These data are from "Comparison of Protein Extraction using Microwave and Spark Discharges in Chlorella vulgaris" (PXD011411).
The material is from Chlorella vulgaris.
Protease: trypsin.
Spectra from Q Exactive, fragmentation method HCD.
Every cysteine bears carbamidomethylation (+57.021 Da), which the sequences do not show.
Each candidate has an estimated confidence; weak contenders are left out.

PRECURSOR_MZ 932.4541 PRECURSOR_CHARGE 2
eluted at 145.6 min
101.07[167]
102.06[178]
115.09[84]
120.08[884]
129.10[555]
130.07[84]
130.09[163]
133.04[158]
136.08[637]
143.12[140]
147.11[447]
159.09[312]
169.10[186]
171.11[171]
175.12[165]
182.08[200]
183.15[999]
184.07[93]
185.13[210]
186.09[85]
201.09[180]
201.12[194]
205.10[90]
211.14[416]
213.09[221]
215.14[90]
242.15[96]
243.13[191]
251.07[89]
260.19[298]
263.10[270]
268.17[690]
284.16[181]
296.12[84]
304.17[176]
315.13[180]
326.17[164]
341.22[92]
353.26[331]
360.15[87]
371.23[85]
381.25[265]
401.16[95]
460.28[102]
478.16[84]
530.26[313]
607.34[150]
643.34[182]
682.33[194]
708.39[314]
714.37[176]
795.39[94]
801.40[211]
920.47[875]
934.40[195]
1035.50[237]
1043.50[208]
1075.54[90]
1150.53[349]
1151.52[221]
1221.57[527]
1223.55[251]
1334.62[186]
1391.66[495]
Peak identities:
y1 +K	147.11
y2 +L	260.19
y4 +AE	460.28
y5 +F	607.34
y6 +T	708.39
y8 +PD	920.47
y9 +D	1035.50
y10 +D	1150.53
y11 +A	1221.57
y12 +L	1334.62
y13 +G	1391.66
y15^2+ +PL	801.40
b2 +FD	263.10
b3 +P	360.15
b5 +LG	530.26
b6 +L	643.34
b7 +A	714.37
y1-H2O	129.10
y1-NH3	130.09
y3-H2O	371.23
int GLA	242.15
int PLG	268.17
int DPL	326.17
int PLGL	381.25
Imm-E	102.06
Imm-F	120.08
Potential peptides:
- FDPLGLADDPDTFAELK [0.99]
Theoretical neutral mass: 1862.8938 Da; Precursor error: -0.1 ppm; Explained intensity: 52%; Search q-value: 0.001; Protein match: Chlorophyll a-b binding protein, chloroplastic (D9Q98_001760, A0A9D4TV63); Residues: 174-190; Organism: Chlorella vulgaris; Neutral mass: 1862.894 Da